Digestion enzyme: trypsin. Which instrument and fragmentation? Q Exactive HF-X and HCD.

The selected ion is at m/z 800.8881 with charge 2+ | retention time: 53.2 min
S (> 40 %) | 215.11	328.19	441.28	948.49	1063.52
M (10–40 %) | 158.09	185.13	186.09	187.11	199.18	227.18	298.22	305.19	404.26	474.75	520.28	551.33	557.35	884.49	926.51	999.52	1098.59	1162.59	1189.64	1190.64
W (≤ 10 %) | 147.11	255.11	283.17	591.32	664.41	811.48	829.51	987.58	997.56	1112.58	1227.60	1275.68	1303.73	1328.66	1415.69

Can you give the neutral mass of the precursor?
Neutral mass = 2 × (m/z − 1.00728) = 1599.762 Da.

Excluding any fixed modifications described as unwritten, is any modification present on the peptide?
Reportable modification: yes; deamidation on N8.

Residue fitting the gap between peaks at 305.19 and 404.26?
The spacing of 99.07 matches valine (V), whose residue mass is 99.07.

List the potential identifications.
{"NASTDDAN(deam)FLFVGTK": 0.99}

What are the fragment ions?
147.11 y1 | 305.19 y3 | 404.26 y4 | 551.33 y5 | 664.41 y6 | 811.48 y7 | 926.51 y8 | 997.56 y9 | 1112.58 y10 | 1227.60 y11 | 1328.66 y12 | 1415.69 y13 | 186.09 b2 | 255.11 b3-H2O | 158.09 a2

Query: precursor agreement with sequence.
m/z calculated: 800.8781. Resulting error: +12.5 ppm.

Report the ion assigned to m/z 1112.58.
The annotation at m/z 1112.58 is y10, which stands for the last 10 residues (DANFLFVGTK), charge 1+.